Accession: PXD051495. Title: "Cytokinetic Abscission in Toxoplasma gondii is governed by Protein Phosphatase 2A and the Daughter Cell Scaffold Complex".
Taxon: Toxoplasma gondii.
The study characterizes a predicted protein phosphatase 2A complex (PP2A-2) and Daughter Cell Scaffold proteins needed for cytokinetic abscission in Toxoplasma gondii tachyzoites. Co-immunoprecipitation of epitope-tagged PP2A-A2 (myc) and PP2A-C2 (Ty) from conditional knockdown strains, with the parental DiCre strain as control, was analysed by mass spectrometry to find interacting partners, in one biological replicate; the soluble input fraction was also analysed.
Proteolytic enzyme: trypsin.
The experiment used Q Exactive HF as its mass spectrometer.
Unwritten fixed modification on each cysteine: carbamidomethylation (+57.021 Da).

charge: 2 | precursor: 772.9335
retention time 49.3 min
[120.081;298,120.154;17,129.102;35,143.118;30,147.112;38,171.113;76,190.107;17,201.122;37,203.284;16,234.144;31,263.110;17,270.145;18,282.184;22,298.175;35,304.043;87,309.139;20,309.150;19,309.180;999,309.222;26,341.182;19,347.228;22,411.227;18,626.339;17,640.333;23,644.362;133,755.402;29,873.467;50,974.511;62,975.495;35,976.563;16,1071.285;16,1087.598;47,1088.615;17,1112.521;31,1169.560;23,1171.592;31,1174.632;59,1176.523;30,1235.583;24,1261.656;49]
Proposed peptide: VALSSLTTQPAEISK
Conf.: high, 99%
Mods: none
Calculated mass: 1543.8457 Da
Cleavages seen: 10 of 14
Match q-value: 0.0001
Taxon: Toxoplasma gondii
Residues the ladder does not order: V1-A2, T8-Q9, P10-E12
Fragment annotation:
147.112,y1
234.144,y2
347.228,y3
644.362,y6
873.467,y8
974.511,y9
1087.598,y10
1174.632,y11
1261.656,y12
171.113,b2
129.102,y1-H2O
143.118,a2